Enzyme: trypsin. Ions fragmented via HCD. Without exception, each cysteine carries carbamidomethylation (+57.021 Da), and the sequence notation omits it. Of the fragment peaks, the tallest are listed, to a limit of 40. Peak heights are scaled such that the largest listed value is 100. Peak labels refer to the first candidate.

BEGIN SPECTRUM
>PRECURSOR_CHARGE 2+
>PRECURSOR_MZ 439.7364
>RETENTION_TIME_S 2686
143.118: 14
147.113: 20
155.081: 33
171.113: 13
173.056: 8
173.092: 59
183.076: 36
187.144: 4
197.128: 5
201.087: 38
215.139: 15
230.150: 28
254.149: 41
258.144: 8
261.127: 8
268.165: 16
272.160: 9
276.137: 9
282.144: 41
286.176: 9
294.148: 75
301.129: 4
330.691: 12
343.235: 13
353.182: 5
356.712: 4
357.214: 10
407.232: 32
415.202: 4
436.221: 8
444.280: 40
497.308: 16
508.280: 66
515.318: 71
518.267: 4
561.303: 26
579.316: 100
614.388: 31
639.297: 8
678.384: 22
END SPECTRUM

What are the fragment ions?
y1 147.113
y2 294.148
y3 407.232
y4 508.280
y5 579.316
y6 678.384
b2 201.087
y2-CH4SO 230.150
y2-H2O 276.137
y3-CH4SO 343.235
y4-CH4SO 444.280
y5-CH4SO 515.318
y5-H2O 561.303
y6-CH4SO 614.388
y6-H2O 2+ 330.691
b2-H2O 183.076
b3-H2O 282.144
b4-H2O 353.182
a2 173.092
a3 272.160
internal AV-CO 143.118
internal AV 171.113
internal TI-CO 187.144
internal TI-H2O 197.128
internal TI 215.139
internal IM(ox) 261.127
internal ATI-H2O 268.165
internal ATI 286.176

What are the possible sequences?
EAVATIM(ox)K (confidence 99%)

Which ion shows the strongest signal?
m/z 579.316 is labelled y5, which refers to the last 5 residues (ATIMK), charge 1+.

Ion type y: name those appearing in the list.
y1, y2, y3, y4, y5 and y6.

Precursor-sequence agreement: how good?
That is an error of +0.4 ppm, since the calculated m/z is 439.7362.